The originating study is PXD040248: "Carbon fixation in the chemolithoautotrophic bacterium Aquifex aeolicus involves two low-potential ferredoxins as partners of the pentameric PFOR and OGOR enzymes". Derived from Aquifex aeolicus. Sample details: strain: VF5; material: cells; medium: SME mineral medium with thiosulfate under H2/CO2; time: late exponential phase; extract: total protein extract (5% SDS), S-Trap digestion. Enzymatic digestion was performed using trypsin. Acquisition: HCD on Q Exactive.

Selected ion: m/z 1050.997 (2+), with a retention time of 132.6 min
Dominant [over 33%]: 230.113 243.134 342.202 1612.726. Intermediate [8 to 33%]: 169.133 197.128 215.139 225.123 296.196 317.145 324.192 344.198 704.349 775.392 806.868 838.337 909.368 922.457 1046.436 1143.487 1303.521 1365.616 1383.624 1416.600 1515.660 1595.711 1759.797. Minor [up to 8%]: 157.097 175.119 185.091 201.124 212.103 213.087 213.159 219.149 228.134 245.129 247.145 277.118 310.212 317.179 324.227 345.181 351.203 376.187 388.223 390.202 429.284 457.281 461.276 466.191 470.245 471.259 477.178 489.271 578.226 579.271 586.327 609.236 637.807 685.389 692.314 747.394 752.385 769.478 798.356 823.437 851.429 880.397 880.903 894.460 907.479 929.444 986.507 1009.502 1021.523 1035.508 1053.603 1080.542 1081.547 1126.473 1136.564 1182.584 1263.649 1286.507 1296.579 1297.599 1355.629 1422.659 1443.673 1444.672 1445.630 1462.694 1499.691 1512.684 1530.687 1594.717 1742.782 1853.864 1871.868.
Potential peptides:
#1 ELVFPVIC(cam)PHAPYTC(cam)SPN (confidence 99%)
Chemical formula: C95H141N23O27S2 | Explained intensity: 77% | Bond coverage: 14 of 17 | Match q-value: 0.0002 | Protein's organism: Aquifex aeolicus | Termini: one end was not made by the enzyme
Identified fragments: y14 = 1612.726, b2 = 243.134, y2 = 230.113, b3 = 342.202, a2 = 215.139, y10 = 1143.487, y7 = 838.337, b3-H2O = 324.192, y3 = 317.145, y11 = 1303.521, y12 = 1416.600, int(PV) = 197.128, y15 = 1759.797, y14-NH3 = 1595.711, y14^2 = 806.868, y9 = 1046.436, int(PV-CO) = 169.133, y8 = 909.368, int(PVIC(cam)PH) = 704.349, y13 = 1515.660, b2-H2O = 225.123, int(VFP) = 344.198, int(PVI) = 310.212, int(VF-CO) = 219.149, b4 = 489.271, y15^2 iso1 = 880.903, y2-NH3 = 213.087, a4 = 461.276, b16 = 1871.868, b16-H2O = 1853.864, int(PVIC(cam)) = 470.245, y15^2 = 880.397, y11-NH3 = 1286.507, b11 = 1263.649, int(SP) = 185.091, int(FP) = 245.129, int(PYTC(cam)S) = 609.236, y14-H2O = 1594.717, y4 = 477.178, int(VF) = 247.145, b6 = 685.389, y5 = 578.226, y14-NH3^2 = 798.356, int(LVFP) = 457.281, b4-H2O = 471.259, y15-NH3 = 1742.782, b5 = 586.327, int(SP-CO) = 157.097, y2-H2O = 212.103, y10-NH3 = 1126.473, int(LV) = 213.159